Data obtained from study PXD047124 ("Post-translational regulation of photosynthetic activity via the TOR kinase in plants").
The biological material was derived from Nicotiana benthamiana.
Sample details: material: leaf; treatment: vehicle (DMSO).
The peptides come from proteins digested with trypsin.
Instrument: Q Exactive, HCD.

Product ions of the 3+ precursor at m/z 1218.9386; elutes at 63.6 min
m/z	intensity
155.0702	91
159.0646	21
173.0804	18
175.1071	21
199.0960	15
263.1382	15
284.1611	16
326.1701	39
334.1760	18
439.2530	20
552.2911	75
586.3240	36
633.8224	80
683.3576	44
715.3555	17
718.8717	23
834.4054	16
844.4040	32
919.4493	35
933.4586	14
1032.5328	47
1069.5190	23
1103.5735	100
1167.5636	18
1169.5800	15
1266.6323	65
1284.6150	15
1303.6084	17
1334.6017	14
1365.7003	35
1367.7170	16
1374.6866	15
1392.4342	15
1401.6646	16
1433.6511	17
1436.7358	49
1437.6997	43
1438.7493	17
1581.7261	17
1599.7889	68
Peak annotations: 175.1071 y2+ +VG; 919.4493 b8+; 1032.5328 b9+ +I; 1103.5735 b10+ +A; 552.2911 b10++; 1266.6323 b11+ +Y; 633.8224 b11++; 1365.7003 b12+ +V; 683.3576 b12++; 1436.7358 b13+ +A; 718.8717 b13++; 1599.7889 b14+ +Y; 263.1382 internal YV; 326.1701 internal PLD; 334.1760 internal AYV; 439.2530 internal PLDL; 586.3240 internal PLDLF
Ranked matches: {"VVGEKDQYIAYVAYPLDLFEEGSVTNMFTSIVG": "fairly confident, 90%"}
Formula: C168H252N36O53S; Error: +2.4 ppm; Matched intensity: 61%; Bond coverage: 8 of 32; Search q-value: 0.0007; Neutral mass: 3653.794 Da; Termini: one end was not made by the enzyme; Order not fixed by the main ion series: V1-Y8, P15-I31, V32-G33